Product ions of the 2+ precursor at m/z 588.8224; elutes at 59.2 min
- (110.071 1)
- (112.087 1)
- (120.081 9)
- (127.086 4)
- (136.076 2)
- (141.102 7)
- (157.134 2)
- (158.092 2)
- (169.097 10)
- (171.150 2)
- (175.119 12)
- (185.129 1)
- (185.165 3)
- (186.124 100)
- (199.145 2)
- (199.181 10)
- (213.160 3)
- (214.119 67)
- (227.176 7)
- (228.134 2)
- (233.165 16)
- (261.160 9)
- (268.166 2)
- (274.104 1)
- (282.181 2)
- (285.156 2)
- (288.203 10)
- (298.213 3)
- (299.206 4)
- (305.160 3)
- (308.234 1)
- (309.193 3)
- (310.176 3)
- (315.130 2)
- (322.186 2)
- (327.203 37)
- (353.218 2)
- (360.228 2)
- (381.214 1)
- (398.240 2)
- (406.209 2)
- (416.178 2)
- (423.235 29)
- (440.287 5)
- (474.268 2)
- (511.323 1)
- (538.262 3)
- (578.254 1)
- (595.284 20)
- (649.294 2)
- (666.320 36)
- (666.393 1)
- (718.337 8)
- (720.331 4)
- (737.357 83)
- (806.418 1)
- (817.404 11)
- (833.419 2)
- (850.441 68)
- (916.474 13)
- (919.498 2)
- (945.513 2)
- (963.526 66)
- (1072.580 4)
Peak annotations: 175.119 -> y(1); 322.186 -> y(2); 423.235 -> y(3); 538.262 -> y(4); 595.284 -> y(5); 666.320 -> y(6); 737.357 -> y(7); 850.441 -> y(8); 963.526 -> y(9); 214.119 -> b(2); 327.203 -> b(3); 440.287 -> b(4); 511.323 -> b(5); 158.092 -> y(1)-NH3; 305.160 -> y(2)-NH3; 406.209 -> y(3)-NH3; 578.254 -> y(5)-NH3; 649.294 -> y(6)-NH3; 720.331 -> y(7)-NH3; 833.419 -> y(8)-NH3; 945.513 -> y(9)-H2O; 309.193 -> b(3)-H2O; 310.176 -> b(3)-NH3; 186.124 -> a(2); 299.206 -> a(3); 157.134 -> LA-CO internal; 185.129 -> LA internal; 185.165 -> VL-CO internal; 199.181 -> LL-CO internal; 213.160 -> VL internal; 227.176 -> LL internal; 274.104 -> GDT internal; 298.213 -> LLA internal; 315.130 -> AAGD internal; 112.087 -> imm. R-NH3; 120.081 -> imm. F
Sequence: NVLLAAGDTFR - 99%
Modified residues: none
Matched intensity: 83%
Bonds covered: 9 of 10
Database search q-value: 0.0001
Protein: Signal recognition particle receptor FtsY (ftsY, A0A857DH81)
Residues: 132-142
Taxon: Dehalobacter restrictus
Residues whose order the peaks leave open: N1-V2

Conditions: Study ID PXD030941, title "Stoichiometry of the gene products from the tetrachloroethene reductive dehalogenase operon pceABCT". The sample analysed here came from Dehalobacter restrictus. Proteolytic enzyme: trypsin. These are HCD spectra acquired on Orbitrap Exploris 480.